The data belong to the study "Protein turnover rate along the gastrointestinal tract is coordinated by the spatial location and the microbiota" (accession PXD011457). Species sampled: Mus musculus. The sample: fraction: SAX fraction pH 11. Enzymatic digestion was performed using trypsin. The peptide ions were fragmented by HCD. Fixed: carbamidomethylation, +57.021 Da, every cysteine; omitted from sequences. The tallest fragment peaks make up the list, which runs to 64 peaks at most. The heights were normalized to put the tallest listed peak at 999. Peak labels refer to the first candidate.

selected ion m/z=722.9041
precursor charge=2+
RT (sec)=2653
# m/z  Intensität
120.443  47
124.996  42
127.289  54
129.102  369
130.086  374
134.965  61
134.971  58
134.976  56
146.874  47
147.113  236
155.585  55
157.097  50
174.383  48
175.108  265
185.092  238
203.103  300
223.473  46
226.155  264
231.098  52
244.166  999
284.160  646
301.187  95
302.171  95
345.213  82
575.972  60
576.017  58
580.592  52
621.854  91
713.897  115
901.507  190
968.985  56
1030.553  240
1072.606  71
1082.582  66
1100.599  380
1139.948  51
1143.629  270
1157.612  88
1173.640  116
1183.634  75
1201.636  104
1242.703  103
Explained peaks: [(147.113, "y(1)+"), (244.166, "y(2)+"), (345.213, "y(3)+"), (901.507, "y(8)+"), (1030.553, "y(9)+"), (1143.629, "y(10)+"), (1242.703, "y(11)+"), (621.854, "y(11)++"), (203.103, "b(2)+"), (302.171, "b(3)+"), (1100.599, "b(10)+"), (1201.636, "b(11)+"), (129.102, "y(1)-H2O+"), (130.086, "y(1)-NH3+"), (226.155, "y(2)-H2O+"), (185.092, "b(2)-H2O+"), (284.160, "b(3)-H2O+"), (1082.582, "b(10)-H2O+"), (1183.634, "b(11)-H2O+"), (175.108, "a(2)+"), (1072.606, "a(10)+"), (1173.640, "a(11)+"), (713.897, "p-H2O++"), (231.098, "internal TE")]
Ranked matches:
#1 TTVIEGRITETPK | very high, 99%
Backbone bonds with an ion: 7 of 12
Source protein: Large ribosomal subunit protein mL66 (Mrps18a, Q99N85)
Residues: 46-58
Taxon: Mus musculus
Order taken from the database: G6-E10